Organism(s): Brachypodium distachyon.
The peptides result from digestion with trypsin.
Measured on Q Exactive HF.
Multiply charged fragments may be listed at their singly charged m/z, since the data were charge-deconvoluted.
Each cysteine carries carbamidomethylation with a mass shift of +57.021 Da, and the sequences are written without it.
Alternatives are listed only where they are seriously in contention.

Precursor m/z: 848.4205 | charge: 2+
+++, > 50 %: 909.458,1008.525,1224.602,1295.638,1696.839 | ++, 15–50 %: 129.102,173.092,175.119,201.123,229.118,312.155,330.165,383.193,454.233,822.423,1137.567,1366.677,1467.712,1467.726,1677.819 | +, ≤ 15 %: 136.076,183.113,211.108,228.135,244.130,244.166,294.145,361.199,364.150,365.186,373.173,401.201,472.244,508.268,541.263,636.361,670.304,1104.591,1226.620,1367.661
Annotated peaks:
* 175.119 = y1 +R
* 361.199 = y2 +W
* 508.268 = y3 +F
* 636.361 = y4 +K
* 822.423 = y6 +GE
* 909.458 = y7 +S
* 1008.525 = y8 +V
* 1137.567 = y9 +E
* 1224.602 = y10 +S
* 1295.638 = y11 +A
* 1366.677 = y12 +A
* 1467.726 = y13 +T
* 229.118 = b2 +EV
* 330.165 = b3 +T
* 401.201 = b4 +A
* 472.244 = b5 +A
* 211.108 = b2-H2O
* 312.155 = b3-H2O
* 383.193 = b4-H2O
* 454.233 = b5-H2O
* 541.263 = b6-H2O
* 670.304 = b7-H2O
* 201.123 = a2
* 173.092 = int. TA
* 244.130 = int. TAA
* 373.173 = int. EVSG
Leading candidate: EVTAASEVSGEKFWR (very high)
Molecular formula: C75H114N20O25
Calculated mass: 1694.8264 Da
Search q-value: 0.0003
Measured neutral mass: 1694.826 Da
Residues the ladder does not order: E1-V2, G10-E11